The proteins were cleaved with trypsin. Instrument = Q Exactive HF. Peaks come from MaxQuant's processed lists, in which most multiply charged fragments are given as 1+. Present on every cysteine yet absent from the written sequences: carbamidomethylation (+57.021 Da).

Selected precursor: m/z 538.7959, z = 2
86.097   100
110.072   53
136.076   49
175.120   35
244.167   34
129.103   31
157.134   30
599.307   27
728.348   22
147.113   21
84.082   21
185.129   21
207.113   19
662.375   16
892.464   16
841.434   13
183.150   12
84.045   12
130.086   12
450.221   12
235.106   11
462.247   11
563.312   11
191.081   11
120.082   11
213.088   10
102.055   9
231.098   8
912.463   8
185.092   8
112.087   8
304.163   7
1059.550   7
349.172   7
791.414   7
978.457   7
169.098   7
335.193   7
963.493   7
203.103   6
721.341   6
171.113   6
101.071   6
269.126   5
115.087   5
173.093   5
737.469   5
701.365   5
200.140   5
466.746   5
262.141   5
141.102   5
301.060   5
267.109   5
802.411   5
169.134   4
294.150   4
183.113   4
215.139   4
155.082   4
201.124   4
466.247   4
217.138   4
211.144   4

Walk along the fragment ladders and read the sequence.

The precursor has m/z 538.7959 and charge 2+, which gives a neutral mass of 1075.577 Da.

The y series goes from the C-terminus, and its starting value is water plus a proton (19.018):
y1 147.113: +128.095 = K
y3 335.193: +188.080 = perhaps G + M, or S + T (order unknown)
y4 450.221: +115.028 = D
y5 563.312: +113.091 = L/I
y6 662.375: +99.063 = V
y7 791.414: +129.039 = E
y8 892.464: +101.050 = T
y9 963.493: +71.029 = A
How far from the last y ion to MH+? 113.09 = L/I

That gives LATEVLD[188.080]K; these steps do not settle the rest. Read L as L or I.

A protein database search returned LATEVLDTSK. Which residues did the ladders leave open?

The gap of 188.080 is TS, calculated 188.080.
Its calculated mass is 1075.576 Da, and the precursor gives 1075.577.

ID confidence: 99%
Fragment annotation:
y1: 147.113
y3: 335.193
y4: 450.221
y5: 563.312
y6: 662.375
y7: 791.414
y8: 892.464
y9: 963.493
b2: 185.129
y1-H2O: 129.103
y1-NH3: 130.086
b9-H2O: 912.463
a2: 157.134
Imm-E-H2O: 84.045
Imm-K-NH3: 84.082
Imm-L/I: 86.097
Imm-E: 102.055